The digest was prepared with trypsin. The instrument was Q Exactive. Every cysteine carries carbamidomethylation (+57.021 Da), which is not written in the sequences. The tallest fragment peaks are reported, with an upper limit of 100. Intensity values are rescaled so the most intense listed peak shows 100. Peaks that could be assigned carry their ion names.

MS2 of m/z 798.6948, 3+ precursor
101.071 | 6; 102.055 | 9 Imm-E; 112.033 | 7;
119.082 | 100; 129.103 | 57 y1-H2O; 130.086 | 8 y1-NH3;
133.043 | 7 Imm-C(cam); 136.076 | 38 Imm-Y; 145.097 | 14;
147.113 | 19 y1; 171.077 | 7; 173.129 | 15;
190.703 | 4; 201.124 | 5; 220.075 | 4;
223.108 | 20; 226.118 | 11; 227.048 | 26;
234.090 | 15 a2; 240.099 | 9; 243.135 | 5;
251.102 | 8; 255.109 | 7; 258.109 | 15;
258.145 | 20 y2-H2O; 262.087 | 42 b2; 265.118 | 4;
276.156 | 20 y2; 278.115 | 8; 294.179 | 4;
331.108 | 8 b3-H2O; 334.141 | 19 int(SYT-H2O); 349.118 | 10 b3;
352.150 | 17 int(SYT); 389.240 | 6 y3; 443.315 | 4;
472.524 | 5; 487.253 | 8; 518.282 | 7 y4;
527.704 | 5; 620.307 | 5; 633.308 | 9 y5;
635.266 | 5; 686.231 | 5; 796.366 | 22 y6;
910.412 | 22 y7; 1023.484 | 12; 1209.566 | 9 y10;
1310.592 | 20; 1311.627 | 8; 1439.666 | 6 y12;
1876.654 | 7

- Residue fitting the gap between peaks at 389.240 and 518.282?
  For a gap of 129.042, the match is glutamate (E), with residue mass 129.043.

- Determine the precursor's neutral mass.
  Applying (m/z − 1.00728) × 3 yields 2393.063 Da.

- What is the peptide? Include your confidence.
  TCSYTVDKETGELNYDEIEK - 99%

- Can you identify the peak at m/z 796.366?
  Peak m/z 796.366 -> y6: the last 6 residues (YDEIEK), charge 1+.

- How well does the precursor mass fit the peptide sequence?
  Calc. m/z 798.6933, error +1.9 ppm.